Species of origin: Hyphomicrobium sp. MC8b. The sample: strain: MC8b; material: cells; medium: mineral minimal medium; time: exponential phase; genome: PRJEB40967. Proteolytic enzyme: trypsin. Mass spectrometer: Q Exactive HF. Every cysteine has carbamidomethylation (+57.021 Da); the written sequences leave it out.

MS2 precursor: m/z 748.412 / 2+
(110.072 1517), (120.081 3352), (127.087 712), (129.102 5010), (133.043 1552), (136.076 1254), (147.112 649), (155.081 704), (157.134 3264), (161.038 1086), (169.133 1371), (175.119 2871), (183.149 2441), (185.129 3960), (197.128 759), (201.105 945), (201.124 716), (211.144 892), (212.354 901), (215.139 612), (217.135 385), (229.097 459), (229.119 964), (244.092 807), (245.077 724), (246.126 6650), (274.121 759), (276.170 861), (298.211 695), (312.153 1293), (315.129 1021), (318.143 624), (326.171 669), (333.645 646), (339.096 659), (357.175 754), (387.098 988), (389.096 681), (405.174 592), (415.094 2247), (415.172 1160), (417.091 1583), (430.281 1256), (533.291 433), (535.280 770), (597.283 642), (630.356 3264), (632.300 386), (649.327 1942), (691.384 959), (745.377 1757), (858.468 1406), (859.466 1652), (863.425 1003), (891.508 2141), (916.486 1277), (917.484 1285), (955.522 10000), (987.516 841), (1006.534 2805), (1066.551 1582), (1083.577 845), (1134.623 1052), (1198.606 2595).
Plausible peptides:
1. ALIDQPLDAEAIAR (90%)
2. ALLDQPLDAEAIAR (5%)
These differ only by I and L, which have the same mass.
PTMs: none
Theoretical neutral mass: 1494.8042 Da
Matched intensity: 35%
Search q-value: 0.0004
From protein: ATP-dependent protease subunit HslV (hslV, A0A1I7NT76)
Measured neutral mass: 1494.809 Da
Labelled peaks (best match): 175.119 (y1) | 430.281 (y4) | 630.356 (y6) | 745.377 (y7) | 858.468 (y8) | 955.522 (y9) | 1083.577 (y10) | 1198.606 (y11) | 185.129 (b2) | 298.211 (b3) | 1066.551 (b10) | 533.291 (y10-H2O++) | 157.134 (a2) | 326.171 (internal PLD) | 357.175 (internal IDQ)